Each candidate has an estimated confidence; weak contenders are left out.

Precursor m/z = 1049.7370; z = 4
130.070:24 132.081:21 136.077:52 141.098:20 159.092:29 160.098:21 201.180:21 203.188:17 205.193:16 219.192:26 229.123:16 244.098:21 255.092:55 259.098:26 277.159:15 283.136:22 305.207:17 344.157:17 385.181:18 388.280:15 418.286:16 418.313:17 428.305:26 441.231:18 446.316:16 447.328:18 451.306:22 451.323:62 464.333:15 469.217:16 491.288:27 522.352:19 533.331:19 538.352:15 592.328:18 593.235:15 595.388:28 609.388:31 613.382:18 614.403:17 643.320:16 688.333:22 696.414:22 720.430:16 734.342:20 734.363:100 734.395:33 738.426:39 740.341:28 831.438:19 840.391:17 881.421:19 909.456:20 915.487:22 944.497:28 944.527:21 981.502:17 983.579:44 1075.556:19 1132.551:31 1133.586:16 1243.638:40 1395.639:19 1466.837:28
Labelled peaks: 136.077 is imm. Y; 159.092 is imm. W; 451.323 is y1+; 469.217 is internal-PYAH; 491.288 is b1+; 522.352 is y2+; 592.328 is a2+; 609.388 is y3+; 720.430 is y4-H2O+; 734.363 is b3+; 738.426 is y4+; 831.438 is b4+; 944.527 is b5+; 981.502 is y6+; 1075.556 is b6+; 1132.551 is b7+; 1395.639 is b23++
Sequence: [+304.2054]-WENPLMGWTSTGDPYAHVGDSALYFDNEESAK[+304.2054]
Est. probability: 0.90
Alternatives: none
Modifications: an iTRAQ 8-plex tag on the N-terminus and an iTRAQ 8-plex tag on K32
Molecular formula: C174[13C]14H271N45[15N]2O60S
Monoisotopic mass: 4194.9730 Da
Precursor error: -12.9 ppm
Share of listed intensity explained: 34%
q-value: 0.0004
Observed mass: 4194.919 Da
Stretches of unproven order: E2-N3, W8-L23, Y24-D26, N27-E28

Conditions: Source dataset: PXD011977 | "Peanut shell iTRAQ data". Derived from Arachis hypogaea. Recorded for this sample: run type: fraction series; material: shell; extract: high-pH reversed-phase peptide fraction; itraq channels: mixed treatment conditions. Protease: trypsin. Instrument for these spectra: TripleTOF 5600.